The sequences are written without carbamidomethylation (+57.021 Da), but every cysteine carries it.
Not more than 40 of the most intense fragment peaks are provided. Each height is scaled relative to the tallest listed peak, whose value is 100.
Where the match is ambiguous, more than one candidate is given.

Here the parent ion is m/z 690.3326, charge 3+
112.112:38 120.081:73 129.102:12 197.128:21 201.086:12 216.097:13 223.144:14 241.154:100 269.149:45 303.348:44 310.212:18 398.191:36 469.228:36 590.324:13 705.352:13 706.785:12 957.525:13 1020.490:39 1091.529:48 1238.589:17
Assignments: 590.324 y5 | 705.352 y6 +D | 1020.490 y9 +SDL | 1091.529 y10 +A | 1238.589 y11 +F | 269.149 b2 +[+26.0157]-EL | 398.191 b3 +E | 469.228 b4 +A | 129.102 y1-H2O | 241.154 a2 | 201.086 int(EA) | 216.097 int(SQ) | 120.081 imm(F)
Best match: [+26.0157]-ELEAFSQFASDLDEASRK
ID confidence: low

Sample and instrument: The sample comes from Nautilia sp. PV-1. Recorded for this sample: strain: PV-1; material: cells; genome: NZ_CP026530. Digestion enzyme: trypsin. MS used: Q Exactive HF.